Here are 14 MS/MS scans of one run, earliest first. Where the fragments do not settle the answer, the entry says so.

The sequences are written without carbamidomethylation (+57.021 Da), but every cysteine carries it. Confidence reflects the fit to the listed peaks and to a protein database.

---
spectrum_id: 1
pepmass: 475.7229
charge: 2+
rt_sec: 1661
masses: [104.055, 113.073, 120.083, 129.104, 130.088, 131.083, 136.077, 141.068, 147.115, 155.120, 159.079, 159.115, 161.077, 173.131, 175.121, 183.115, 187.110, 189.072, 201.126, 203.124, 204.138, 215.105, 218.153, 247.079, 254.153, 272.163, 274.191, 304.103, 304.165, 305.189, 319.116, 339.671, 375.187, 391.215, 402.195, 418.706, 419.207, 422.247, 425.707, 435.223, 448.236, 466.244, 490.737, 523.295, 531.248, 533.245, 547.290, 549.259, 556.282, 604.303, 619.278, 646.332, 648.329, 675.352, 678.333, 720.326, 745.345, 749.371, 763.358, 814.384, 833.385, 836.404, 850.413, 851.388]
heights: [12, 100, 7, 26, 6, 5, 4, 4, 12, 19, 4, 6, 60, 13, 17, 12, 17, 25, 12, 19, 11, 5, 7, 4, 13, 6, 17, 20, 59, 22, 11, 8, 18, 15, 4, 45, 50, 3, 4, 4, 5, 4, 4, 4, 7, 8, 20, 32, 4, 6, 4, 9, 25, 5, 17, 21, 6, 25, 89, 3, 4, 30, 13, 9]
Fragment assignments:
* 175.121 = y1+
* 274.191 = y2+
* 619.278 = y5+
* 720.326 = y6+
* 203.124 = a2+
* 304.165 = a3+
* 104.055 = immonium M
Leading candidate: VMTDDDVR
Estimated confidence: 90%
Other candidates: -
Calculated monoisotopic mass: 949.4175 Da | Neutral mass: 949.431 Da

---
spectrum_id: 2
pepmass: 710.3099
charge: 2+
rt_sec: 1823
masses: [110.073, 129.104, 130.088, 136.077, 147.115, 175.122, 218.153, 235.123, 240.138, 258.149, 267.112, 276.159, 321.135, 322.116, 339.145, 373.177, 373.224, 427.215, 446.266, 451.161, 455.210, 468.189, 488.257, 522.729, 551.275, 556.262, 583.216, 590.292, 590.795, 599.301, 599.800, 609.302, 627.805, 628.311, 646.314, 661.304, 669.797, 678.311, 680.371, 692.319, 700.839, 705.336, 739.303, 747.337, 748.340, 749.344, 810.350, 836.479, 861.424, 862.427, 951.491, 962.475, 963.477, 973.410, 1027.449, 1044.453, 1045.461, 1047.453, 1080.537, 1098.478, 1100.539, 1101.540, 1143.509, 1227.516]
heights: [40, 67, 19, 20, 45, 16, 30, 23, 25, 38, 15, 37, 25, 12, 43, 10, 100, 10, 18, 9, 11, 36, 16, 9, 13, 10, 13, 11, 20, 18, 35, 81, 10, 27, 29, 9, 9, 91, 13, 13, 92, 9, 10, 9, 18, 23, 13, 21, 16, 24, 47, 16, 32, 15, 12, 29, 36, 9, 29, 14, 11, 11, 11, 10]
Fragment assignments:
* 147.115 = y1+
* 218.153 = y2+
* 258.149 = b2+
* 373.177 = b3+
* 130.088 = y1-NH3+
* 240.138 = b2-H2O+
Leading candidate: KEDFM(+15.99)GMM(+15.99)AEAK
Estimated confidence: 40%
Other candidates: KEDFM(+15.99)GM(+15.99)MAEAK (40%); KEDFMGM(+15.99)M(+15.99)AEAK (10%)
Localization is not certain.
Source protein: DegV family protein (RAK27_17805, A0AAW9K8J9) | Neutral mass: 1418.605 Da

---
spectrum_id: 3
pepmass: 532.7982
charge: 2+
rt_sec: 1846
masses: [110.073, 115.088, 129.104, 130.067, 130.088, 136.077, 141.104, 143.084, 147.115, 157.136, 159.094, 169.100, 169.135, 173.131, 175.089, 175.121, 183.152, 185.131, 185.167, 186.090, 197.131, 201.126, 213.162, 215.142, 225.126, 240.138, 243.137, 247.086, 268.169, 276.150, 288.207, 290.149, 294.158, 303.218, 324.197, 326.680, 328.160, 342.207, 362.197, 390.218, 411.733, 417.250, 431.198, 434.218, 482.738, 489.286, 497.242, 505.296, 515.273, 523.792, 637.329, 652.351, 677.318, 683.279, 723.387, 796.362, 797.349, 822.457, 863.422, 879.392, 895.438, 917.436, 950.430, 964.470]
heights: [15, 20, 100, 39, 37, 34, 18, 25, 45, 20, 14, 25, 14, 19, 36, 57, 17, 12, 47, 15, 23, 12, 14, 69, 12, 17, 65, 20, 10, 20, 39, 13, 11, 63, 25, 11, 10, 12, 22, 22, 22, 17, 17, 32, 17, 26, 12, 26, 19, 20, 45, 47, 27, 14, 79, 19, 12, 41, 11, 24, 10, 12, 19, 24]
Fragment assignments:
* 175.121 = y1+
* 303.218 = y2+
* 489.286 = y4+
* 652.351 = y5+
* 326.680 = y5++
* 723.387 = y6+
* 362.197 = y6++
* 822.457 = y7+
* 411.733 = y7++
* 243.137 = b2+
* 342.207 = b3+
* 225.126 = b2-H2O+
* 324.197 = b3-H2O+
* 215.142 = a2+
* 523.792 = parent-H2O++
* 136.077 = immonium Y
Leading candidate: ELVAYADKR
Estimated confidence: 99%
Other candidates: -
Calculated monoisotopic mass: 1063.5662 Da | Source protein: PF03932 family protein CutC (cutC, A0AAW9JT84) | Neutral mass: 1063.582 Da

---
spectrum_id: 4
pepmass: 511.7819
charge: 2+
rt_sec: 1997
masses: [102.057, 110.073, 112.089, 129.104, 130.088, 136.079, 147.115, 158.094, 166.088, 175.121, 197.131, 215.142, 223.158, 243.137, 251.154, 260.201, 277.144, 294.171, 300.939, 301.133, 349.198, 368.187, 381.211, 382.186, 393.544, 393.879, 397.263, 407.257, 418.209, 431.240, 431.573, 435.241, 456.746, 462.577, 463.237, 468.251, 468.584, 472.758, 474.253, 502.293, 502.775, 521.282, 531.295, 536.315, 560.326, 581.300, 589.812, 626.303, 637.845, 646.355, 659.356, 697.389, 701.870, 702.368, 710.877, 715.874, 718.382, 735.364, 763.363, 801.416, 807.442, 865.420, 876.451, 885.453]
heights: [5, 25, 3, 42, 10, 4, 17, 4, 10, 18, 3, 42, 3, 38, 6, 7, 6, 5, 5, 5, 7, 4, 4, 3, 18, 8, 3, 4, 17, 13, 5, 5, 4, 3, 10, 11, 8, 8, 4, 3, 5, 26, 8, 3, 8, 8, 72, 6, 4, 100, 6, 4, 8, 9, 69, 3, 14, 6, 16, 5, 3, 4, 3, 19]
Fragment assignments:
* 147.115 = y1+
* 260.201 = y2+
* 397.263 = y3+
* 560.326 = y4+
* 697.389 = y5+
* 349.198 = y5++
* 463.237 = b4+
* 626.303 = b5+
* 763.363 = b6+
* 382.186 = b6++
* 876.451 = b7+
* 129.104 = y1-H2O+
* 130.088 = y1-NH3+
* 435.241 = a4+
* 735.364 = a6+
* 502.775 = parent-H2O++
* 110.073 = immonium H
* 136.079 = immonium Y
Leading candidate: (-17.03)-QTIHYHIK
Estimated confidence: 99%
Other candidates: -
Calculated monoisotopic mass: 1021.5345 Da | Source protein: Replication-associated protein (BN424_pb0010, A0A1Z5AZE7) | Neutral mass: 1021.549 Da
Likely co-fragmented peptide: IEIHRPEQLGGER, 3+, precursor 511.95. Ions: y1+ 175.121, b2+ 243.137, y4+ 418.209, y5+ 531.295, y6+ 659.356, y8+ 885.453

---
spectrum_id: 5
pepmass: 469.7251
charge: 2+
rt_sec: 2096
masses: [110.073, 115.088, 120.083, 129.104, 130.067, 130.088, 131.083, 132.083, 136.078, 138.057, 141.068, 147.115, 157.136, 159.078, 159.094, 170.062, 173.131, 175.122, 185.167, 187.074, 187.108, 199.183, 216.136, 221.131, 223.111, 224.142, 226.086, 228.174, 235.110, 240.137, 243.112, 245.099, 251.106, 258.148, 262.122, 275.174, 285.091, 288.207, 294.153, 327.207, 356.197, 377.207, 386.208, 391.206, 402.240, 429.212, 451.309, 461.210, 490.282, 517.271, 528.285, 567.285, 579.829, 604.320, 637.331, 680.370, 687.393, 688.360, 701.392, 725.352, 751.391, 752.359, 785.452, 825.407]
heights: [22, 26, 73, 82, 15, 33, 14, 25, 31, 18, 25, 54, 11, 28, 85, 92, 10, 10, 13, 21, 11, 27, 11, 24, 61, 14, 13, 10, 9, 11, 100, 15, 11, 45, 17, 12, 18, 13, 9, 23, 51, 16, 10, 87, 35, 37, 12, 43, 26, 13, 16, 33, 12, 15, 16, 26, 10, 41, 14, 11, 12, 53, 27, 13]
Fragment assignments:
* 147.115 = y1+
* 377.207 = y3+
* 637.331 = y5+
* 752.359 = y6+
* 129.104 = y1-H2O+
* 130.088 = y1-NH3+
* 258.148 = y2-H2O+
* 688.360 = y6-CH4SO+
* 461.210 = parent-NH3++
* 159.094 = immonium W
Leading candidate: WDM(+15.99)LTEK
Estimated confidence: 99%
Other candidates: -
Calculated monoisotopic mass: 937.4215 Da | Source protein: cysteine-S-conjugate beta-lyase (RAK27_00025, A0AAW9JKG3) | Neutral mass: 937.436 Da

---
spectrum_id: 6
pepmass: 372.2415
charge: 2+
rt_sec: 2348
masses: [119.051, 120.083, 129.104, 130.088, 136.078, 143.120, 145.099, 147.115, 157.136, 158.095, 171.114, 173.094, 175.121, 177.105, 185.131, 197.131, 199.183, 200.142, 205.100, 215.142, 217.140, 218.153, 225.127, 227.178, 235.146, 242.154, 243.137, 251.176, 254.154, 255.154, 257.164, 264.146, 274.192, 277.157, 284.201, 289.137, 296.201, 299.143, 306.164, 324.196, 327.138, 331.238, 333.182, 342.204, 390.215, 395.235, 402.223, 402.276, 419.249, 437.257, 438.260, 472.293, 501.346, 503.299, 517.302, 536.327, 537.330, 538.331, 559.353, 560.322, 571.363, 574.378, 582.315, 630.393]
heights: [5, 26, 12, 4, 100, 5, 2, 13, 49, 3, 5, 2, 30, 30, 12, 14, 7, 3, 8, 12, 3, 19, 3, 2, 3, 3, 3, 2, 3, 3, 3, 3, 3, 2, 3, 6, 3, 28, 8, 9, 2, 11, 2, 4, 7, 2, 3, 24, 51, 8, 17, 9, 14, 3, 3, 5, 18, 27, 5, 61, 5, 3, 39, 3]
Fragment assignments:
* 147.115 = y1+
* 218.153 = y2+
* 331.238 = y3+
* 402.276 = y4+
* 501.346 = y5+
* 251.176 = y5++
* 243.137 = b2+
* 342.204 = b3+
* 129.104 = y1-H2O+
* 130.088 = y1-NH3+
* 200.142 = y2-H2O+
* 225.127 = b2-H2O+
* 324.196 = b3-H2O+
* 395.235 = b4-H2O+
* 215.142 = a2+
Leading candidate: ELVALAK
Estimated confidence: 80%
Other candidates: -
Neutral mass: 742.468 Da

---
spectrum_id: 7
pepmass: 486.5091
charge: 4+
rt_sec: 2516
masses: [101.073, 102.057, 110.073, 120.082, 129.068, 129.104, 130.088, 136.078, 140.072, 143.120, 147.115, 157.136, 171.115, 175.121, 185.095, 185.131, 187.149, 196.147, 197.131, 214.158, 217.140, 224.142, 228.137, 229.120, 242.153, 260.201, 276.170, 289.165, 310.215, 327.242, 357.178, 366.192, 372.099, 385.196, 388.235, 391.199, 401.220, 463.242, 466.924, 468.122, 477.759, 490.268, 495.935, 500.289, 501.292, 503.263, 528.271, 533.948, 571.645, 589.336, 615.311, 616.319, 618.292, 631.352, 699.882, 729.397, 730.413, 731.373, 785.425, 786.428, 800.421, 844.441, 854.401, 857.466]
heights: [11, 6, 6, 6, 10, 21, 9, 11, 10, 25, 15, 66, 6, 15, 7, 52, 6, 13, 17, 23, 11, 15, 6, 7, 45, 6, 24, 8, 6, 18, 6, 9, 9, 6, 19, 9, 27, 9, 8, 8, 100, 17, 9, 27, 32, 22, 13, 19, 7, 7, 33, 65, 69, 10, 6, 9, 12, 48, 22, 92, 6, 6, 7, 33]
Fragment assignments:
* 147.115 = y1+
* 631.352 = y10++
* 699.882 = y11++
* 466.924 = y11+++
* 495.935 = y12+++
* 800.421 = y13++
* 533.948 = y13+++
* 571.645 = y14+++
* 615.311 = b10++
* 129.104 = y1-H2O+
* 130.088 = y1-NH3+
* 102.057 = a1+
* 110.073 = immonium H
* 136.078 = immonium Y
Leading candidate: ETINSHYDRLPEIVEK
Estimated confidence: 90%
Other candidates: -
Calculated monoisotopic mass: 1941.9796 Da | Source protein: Pyruvate:ferredoxin (Flavodoxin) oxidoreductase (nifJ, A0AAW9JV02) | Neutral mass: 1942.007 Da
Likely co-fragmented peptide: LAGIDVPER, 2+, precursor 485.28. Ions: y1+ 175.121, b2+ 185.131, b3+ 242.153, y3+ 401.220, y4+ 500.289, y7+ 785.425

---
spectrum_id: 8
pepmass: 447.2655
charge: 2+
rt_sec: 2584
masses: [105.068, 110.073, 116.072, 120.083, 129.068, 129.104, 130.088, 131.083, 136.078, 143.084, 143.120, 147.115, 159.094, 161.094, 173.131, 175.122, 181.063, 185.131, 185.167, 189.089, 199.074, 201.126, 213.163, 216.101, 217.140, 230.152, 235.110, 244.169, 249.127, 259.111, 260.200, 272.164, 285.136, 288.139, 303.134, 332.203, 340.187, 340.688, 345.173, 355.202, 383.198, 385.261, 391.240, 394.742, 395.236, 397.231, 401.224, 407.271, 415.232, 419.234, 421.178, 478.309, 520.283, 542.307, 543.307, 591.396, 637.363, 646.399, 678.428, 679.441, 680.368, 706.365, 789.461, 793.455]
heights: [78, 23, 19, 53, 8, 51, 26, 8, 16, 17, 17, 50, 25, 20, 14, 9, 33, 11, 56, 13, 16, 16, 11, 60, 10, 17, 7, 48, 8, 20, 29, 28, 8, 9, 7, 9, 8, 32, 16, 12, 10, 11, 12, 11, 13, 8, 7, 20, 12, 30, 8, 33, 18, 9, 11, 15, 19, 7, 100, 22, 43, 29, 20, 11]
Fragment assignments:
* 147.115 = y1+
* 260.200 = y2+
* 407.271 = y3+
* 478.309 = y4+
* 591.396 = y5+
* 678.428 = y6+
* 216.101 = b2+
* 303.134 = b3+
* 129.104 = y1-H2O+
* 130.088 = y1-NH3+
* 789.461 = y7-NH3+
* 394.742 = y7-H2O++
* 395.236 = y7-NH3++
* 199.074 = b2-NH3+
* 272.164 = internal SIA
* 332.203 = internal IAF
* 419.234 = internal SIAF
* 120.083 = immonium F
Leading candidate: SQSIAFIK
Estimated confidence: 99%
Other candidates: -
Calculated monoisotopic mass: 892.5018 Da | Source protein: Glycosyl hydrolase family 8 (RAK27_11135, A0AAW9JX64) | Neutral mass: 892.516 Da

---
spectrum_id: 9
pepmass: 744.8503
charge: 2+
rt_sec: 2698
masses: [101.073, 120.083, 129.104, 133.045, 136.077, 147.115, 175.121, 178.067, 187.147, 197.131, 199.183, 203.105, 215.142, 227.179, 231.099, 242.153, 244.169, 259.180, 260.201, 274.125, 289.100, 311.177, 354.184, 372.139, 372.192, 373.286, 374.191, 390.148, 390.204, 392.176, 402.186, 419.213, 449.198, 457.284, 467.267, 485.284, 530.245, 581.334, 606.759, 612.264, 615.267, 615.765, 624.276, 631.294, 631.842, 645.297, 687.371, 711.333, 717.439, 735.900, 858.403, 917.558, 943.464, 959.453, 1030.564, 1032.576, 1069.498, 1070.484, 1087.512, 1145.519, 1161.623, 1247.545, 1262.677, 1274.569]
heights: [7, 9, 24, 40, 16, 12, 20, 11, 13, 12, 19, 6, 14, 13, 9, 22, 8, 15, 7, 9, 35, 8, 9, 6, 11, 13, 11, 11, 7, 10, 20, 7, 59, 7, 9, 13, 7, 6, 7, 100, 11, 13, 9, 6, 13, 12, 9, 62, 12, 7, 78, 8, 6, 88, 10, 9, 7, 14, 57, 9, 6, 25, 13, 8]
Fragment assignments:
* 147.115 = y1+
* 390.204 = y3+
* 943.464 = y7+
* 1145.519 = y9+
* 1274.569 = y10+
* 215.142 = b2+
* 129.104 = y1-H2O+
* 372.192 = y3-H2O+
* 197.131 = b2-H2O+
* 187.147 = a2+
* 136.077 = immonium Y
Leading candidate: ITESDYNYINEK
Estimated confidence: 90%
Other candidates: -
Calculated monoisotopic mass: 1487.6780 Da | Source protein: Extracellular electron transfer flavoprotein PplA (pplA, A0AAW9K6Z1) | Neutral mass: 1487.686 Da

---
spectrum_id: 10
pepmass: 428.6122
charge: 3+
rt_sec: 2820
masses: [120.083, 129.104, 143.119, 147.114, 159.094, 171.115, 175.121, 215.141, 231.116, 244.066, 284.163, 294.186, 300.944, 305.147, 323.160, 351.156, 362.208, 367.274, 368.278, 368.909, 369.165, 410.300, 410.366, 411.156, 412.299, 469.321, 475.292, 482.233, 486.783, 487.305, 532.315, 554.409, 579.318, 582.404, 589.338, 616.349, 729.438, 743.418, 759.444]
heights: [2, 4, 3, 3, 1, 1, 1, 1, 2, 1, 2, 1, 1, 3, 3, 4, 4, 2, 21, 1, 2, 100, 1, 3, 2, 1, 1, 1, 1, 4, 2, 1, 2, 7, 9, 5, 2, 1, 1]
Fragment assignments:
* 147.114 = y1+
* 362.208 = y3+
* 475.292 = y4+
* 532.315 = y5+
* 589.338 = y6+
* 759.444 = y8+
* 412.299 = b4+
* 582.404 = b6+
* 129.104 = y1-H2O+
* 554.409 = a6+
Leading candidate: KIGIIGLGGISQK
Estimated confidence: 90%
Other candidates: -
Calculated monoisotopic mass: 1282.7973 Da | Source protein: Gfo/Idh/MocA family oxidoreductase (RAK27_11270, A0AAW9K3D4) | Neutral mass: 1282.815 Da

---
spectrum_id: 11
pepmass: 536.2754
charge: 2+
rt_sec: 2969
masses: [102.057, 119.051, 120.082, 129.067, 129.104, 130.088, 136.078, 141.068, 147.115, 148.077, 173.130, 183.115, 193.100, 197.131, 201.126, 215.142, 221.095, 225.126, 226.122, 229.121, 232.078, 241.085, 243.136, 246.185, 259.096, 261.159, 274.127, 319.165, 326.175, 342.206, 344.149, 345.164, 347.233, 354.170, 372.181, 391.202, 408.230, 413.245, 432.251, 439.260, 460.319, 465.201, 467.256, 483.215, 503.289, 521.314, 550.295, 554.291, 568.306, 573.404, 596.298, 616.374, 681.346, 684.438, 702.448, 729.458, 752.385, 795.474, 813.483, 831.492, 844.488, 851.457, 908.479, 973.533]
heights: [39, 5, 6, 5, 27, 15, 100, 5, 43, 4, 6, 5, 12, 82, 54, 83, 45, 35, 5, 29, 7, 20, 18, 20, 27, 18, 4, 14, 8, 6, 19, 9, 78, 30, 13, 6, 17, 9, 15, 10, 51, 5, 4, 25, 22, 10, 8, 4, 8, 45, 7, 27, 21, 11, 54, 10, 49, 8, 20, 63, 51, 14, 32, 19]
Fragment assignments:
* 147.115 = y1+
* 261.159 = y2+
* 408.230 = y3+
* 521.314 = y4+
* 681.346 = y5+
* 752.385 = y6+
* 851.457 = y7+
* 908.479 = y8+
* 221.095 = b2+
* 391.202 = b4+
* 129.104 = y1-H2O+
* 130.088 = y1-NH3+
* 193.100 = a2+
* 345.164 = internal ACL
* 120.082 = immonium F
* 136.078 = immonium Y
Leading candidate: YGVACLFNK
Estimated confidence: 99%
Other candidates: -
Calculated monoisotopic mass: 1070.5219 Da | Source protein: NADH:ubiquinone reductase (non-electrogenic) (RAK27_12665, A0AAW9KBH1) | Neutral mass: 1070.536 Da
Likely co-fragmented peptide: VEDILALGDK, 2+, precursor 536.81. Ions: b2+ 229.121, y3+ 319.165, b3+ 344.149, y4+ 432.251, y5+ 503.289, y6+ 616.374, y7+ 729.458, y8+ 844.488, y9+ 973.533

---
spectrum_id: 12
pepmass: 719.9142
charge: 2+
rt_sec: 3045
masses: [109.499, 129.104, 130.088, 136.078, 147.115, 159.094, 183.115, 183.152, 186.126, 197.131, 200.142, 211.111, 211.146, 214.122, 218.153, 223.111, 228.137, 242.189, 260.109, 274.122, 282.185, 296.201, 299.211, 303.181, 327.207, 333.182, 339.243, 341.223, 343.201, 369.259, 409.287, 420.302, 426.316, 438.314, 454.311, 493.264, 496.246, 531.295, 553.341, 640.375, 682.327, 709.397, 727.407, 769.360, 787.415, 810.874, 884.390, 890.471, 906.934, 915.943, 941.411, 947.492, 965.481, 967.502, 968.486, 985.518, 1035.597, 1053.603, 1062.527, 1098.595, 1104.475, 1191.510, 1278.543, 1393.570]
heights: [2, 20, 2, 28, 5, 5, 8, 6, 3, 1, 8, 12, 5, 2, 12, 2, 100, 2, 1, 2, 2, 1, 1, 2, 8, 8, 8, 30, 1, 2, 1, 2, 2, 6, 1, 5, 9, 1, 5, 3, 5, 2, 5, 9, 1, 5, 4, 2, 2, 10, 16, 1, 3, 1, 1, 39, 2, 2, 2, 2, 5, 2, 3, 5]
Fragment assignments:
* 303.181 = y2+
* 787.415 = y7+
* 985.518 = y9+
* 493.264 = y9++
* 1098.595 = y10+
* 228.137 = b2+
* 341.223 = b3+
* 454.311 = b4+
* 967.502 = y9-H2O+
* 968.486 = y9-NH3+
* 211.111 = b2-NH3+
* 200.142 = a2+
* 426.316 = a4+
* 183.152 = internal IP-CO
* 211.146 = internal IP
Leading candidate: INLIPTGANLEQR
Estimated confidence: 90%
Other candidates: -
Calculated monoisotopic mass: 1437.7940 Da | Source protein: tRNA threonylcarbamoyladenosine biosynthesis protein TsaE (tsaE, A0AAW9K6X5) | Neutral mass: 1437.814 Da
Likely co-fragmented peptide: LNVPLKVDSSYGDSWYDAK, 3+, precursor 719.70. Ions: y1+ 147.115, y2+ 218.153, b3+ 327.207, y3+ 333.182, y4+ 496.246, y5+ 682.327, y6+ 769.360, y7+ 884.390, y8+ 941.411, b10+ 1053.603, y9+ 1104.475, y10+ 1191.510, y11+ 1278.543, y12+ 1393.570

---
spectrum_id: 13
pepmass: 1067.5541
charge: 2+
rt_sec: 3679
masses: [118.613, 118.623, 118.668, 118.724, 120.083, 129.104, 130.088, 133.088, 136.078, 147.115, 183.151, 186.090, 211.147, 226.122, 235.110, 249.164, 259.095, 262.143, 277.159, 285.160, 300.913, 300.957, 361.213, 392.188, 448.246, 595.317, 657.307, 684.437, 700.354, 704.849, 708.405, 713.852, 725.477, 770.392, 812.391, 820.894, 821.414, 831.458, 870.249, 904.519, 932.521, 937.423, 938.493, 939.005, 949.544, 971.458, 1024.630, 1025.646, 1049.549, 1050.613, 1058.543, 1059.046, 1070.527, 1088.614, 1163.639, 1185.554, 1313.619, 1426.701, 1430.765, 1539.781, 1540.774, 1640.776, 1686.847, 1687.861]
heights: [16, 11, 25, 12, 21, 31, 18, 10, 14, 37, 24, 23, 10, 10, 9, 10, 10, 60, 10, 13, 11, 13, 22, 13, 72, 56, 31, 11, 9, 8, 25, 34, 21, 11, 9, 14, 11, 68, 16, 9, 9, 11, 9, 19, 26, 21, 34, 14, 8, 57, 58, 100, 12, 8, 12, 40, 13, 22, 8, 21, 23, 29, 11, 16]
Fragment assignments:
* 147.115 = y1+
* 262.143 = y2+
* 361.213 = y3+
* 448.246 = y4+
* 595.317 = y5+
* 708.405 = y6+
* 949.544 = y8+
* 1163.639 = y10+
* 831.458 = y14++
* 259.095 = b2+
* 971.458 = b8+
* 1070.527 = b9+
* 1185.554 = b10+
* 1313.619 = b11+
* 657.307 = b11++
* 1426.701 = b12+
* 713.852 = b12++
* 1539.781 = b13+
* 770.392 = b13++
* 1686.847 = b14+
* 129.104 = y1-H2O+
* 130.088 = y1-NH3+
* 932.521 = y8-NH3+
* 704.849 = b12-H2O++
* 1058.543 = parent-H2O++
* 1059.046 = parent-NH3++
* 235.110 = internal FS
* 120.083 = immonium F
* 1540.774 = b13+ iso1
* 1687.861 = b14+ iso1
Leading candidate: EEVDLRNDVDQLLFSVDK
Estimated confidence: 99%
Other candidates: -
Calculated monoisotopic mass: 2133.0590 Da | Neutral mass: 2133.094 Da

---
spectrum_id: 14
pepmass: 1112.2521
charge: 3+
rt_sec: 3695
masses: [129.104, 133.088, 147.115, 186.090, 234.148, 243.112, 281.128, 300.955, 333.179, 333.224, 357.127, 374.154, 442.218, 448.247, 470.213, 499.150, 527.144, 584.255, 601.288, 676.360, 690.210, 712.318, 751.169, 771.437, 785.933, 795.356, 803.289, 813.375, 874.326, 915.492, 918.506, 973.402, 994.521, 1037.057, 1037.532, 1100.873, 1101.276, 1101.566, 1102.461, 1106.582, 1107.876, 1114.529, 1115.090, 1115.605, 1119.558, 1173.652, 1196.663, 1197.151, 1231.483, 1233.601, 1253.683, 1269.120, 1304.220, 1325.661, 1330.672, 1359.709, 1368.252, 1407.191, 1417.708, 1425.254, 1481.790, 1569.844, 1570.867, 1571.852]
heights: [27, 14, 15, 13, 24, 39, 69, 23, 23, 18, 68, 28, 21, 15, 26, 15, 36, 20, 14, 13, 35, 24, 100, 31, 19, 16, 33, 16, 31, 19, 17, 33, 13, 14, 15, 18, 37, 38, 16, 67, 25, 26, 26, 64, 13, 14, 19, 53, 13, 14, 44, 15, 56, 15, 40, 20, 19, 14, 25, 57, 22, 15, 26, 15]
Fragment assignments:
* 147.115 = y1+
* 234.148 = y2+
* 448.247 = y4+
* 676.360 = y6+
* 1569.844 = y14+
* 186.090 = b2+
* 243.112 = b3+
* 374.154 = b4+
* 601.288 = b6+
* 129.104 = y1-H2O+
* 771.437 = y7-H2O+
* 357.127 = b4-NH3+
* 470.213 = b5-NH3+
* 584.255 = b6-NH3+
* 712.318 = b7-NH3+
* 1101.566 = b21-NH3++
* 1106.582 = parent-NH3+++
Leading candidate: QGGMLNQTLYSTLVSATPDKLPETIEVDVSK
Estimated confidence: 90%
Other candidates: -
Calculated monoisotopic mass: 3333.7014 Da | Source protein: Large ribosomal subunit protein bL25 (rplY, A0AAW9JXA6) | Neutral mass: 3333.734 Da

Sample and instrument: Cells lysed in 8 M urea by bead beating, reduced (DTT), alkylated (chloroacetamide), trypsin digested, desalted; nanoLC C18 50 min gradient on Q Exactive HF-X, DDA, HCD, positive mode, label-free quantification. The digest was prepared with trypsin. Fragment spectra were generated by HCD and measured on Q Exactive HF-X.